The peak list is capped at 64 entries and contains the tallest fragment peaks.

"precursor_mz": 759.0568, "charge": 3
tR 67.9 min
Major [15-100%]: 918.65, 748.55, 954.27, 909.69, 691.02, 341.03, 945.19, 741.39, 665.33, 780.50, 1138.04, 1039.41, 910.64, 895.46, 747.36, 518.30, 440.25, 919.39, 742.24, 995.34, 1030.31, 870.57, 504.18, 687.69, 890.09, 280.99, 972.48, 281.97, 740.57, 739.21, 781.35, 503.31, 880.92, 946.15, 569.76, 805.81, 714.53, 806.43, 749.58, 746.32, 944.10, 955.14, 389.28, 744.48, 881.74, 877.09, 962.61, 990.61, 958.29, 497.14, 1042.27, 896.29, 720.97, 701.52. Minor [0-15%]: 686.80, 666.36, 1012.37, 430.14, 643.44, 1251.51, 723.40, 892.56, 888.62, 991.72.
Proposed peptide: VVAVAGPGEPLFNEETFETLR
Confidence: almost certain
Other possibilities: none close
Modified residues: none | Chemical formula: C103H159N25O33 | Monoisotopic mass: 2274.1532 Da | Precursor mass error: -2.0 ppm | Bond coverage: 10 of 20 | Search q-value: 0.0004 | Order not shown by the fragments: A3-V4, P7-E9, P10-L11, F12-E14, E15-T16, T19-R21
Annotation:
ion	m/z
y3	389.28
b5	440.25
y4	518.30
y9^2 or b12^2	569.76
y10^2	643.44
y5	665.33
y5 isotope	666.36
b14^2	691.02
y12^2	748.55
b9	780.50
b9 isotope	781.35
b17-H2O^2	870.57
y15^2	890.09
y7	895.46
y7 isotope	896.29
y16^2	918.65
b18^2	944.10
y17^2	954.27
b11	990.61
y19^2	1039.41
b20-H2O^2	1042.27

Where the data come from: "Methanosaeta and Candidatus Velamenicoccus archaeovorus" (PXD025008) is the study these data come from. Sample conditions: run type: fraction series; organism: Methanosaeta and Candidatus Velamenicoccus archaeovorus (enrichment culture); material: cells; medium: methanogenic medium with limonene as carbon source; fraction: gel slice 01. Cleavage enzyme: trypsin. Instrument = LTQ Orbitrap Velos; fragmentation = CID. MS2 resolution: low (0.5 m/z tolerance).